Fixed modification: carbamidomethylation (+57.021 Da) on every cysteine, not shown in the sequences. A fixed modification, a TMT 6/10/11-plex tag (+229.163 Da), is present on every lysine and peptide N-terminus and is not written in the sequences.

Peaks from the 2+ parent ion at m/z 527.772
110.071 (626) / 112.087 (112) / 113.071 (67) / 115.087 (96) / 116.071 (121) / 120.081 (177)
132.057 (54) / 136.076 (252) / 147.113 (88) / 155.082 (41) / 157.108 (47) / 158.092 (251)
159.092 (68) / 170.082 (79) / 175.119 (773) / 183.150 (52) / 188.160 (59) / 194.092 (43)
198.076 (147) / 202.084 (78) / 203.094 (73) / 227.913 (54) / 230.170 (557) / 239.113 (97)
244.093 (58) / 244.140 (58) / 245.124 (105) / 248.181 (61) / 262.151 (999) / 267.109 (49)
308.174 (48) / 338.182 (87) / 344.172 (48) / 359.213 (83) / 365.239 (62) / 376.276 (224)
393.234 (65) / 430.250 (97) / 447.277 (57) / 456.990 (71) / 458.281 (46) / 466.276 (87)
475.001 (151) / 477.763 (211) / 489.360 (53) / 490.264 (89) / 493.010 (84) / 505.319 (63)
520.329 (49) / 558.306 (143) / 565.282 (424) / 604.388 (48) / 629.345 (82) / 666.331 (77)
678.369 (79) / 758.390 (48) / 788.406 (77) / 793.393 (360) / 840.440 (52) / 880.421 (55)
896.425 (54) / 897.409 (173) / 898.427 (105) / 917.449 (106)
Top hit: YGDLDSR (strong, 95%)
Bonds covered: 5 of 6; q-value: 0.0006; Taxon: Homo sapiens; Neutral mass: 1053.529 Da
Peak assignments: 175.119 (y1) | 262.151 (y2) | 490.264 (y4) | 393.234 (b1) | 565.282 (b3) | 678.369 (b4) | 793.393 (b5) | 880.421 (b6) | 157.108 (y1-18) | 158.092 (y1-17) | 244.140 (y2-18) | 245.124 (y2-17) | 365.239 (a1) | 112.087 (Imm-R-17) | 136.076 (Imm-Y) | 230.170 (intact tag)

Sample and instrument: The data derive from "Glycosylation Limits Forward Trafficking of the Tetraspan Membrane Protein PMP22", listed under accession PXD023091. The sample was prepared from Homo sapiens. Sample details: strain: HEK293; material: cell lysate; treatment: anti-myc co-immunoprecipitation (PMP22 bait); extract: anti-myc immunoprecipitate; method: TMT 6-plex, MudPIT LC-MS/MS. The enzyme used for digestion was trypsin. The peptide ions were fragmented by HCD.